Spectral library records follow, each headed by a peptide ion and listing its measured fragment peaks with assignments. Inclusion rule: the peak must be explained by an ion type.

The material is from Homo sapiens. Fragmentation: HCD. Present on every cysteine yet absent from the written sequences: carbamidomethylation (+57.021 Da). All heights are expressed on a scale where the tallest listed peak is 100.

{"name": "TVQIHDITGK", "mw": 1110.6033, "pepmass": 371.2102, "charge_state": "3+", "peakList": [[101.072,18,"immonium Q"],[110.072,23,"immonium H"],[129.103,35,"y1-H2O"],[130.087,16,"y1-NH3"],[147.114,20,"y1"],[173.129,100,"a2"],[186.125,7,"y2-H2O"],[187.109,5,"y2-NH3"],[201.125,12,"b2"],[204.135,16,"y2"],[305.184,11,"y3"],[335.681,17,"y6++"],[366.179,8,"internal IHD"],[392.223,5,"y7++"],[418.268,7,"y4"],[447.248,20,"y8-H2O++"],[447.741,25,"y8-NH3++"],[533.296,14,"y5"],[670.356,21,"y6"],[783.441,8,"y7"]]}
Confidence: 99%

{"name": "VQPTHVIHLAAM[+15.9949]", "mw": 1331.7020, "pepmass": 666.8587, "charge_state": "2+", "peakList": [[110.072,35,"immonium H"],[166.054,100,"y1"],[173.092,28,"y2-CH4SO"],[211.108,68,"b2-NH3"],[228.135,75,"b2"],[237.091,75,"y2"],[308.128,22,"y3"],[318.156,13,"internal PTH-H2O"],[322.188,6,"internal HLA"],[336.167,21,"internal PTH"],[350.220,14,"internal HVI"],[364.234,15,"internal IHL"],[393.227,9,"internal HLAA"],[421.212,16,"y4"],[454.246,35,"y8++"],[487.280,12,"internal HVIH"],[494.272,14,"y5-CH4SO"],[521.300,10,"y10-CH4SO++"],[548.320,43,"internal PTHVI"],[553.296,19,"y10++"],[558.273,34,"y5"],[662.367,15,"b6"],[671.352,25,"y6"],[685.379,62,"internal PTHVIH"],[843.488,12,"y8-CH4SO"],[907.487,18,"y8"],[912.516,15,"b8"],[1025.589,11,"b9"],[1041.593,26,"y10-CH4SO"],[1087.577,10,"y10-H2O"],[1105.582,34,"y10"]]}
Confidence: 99%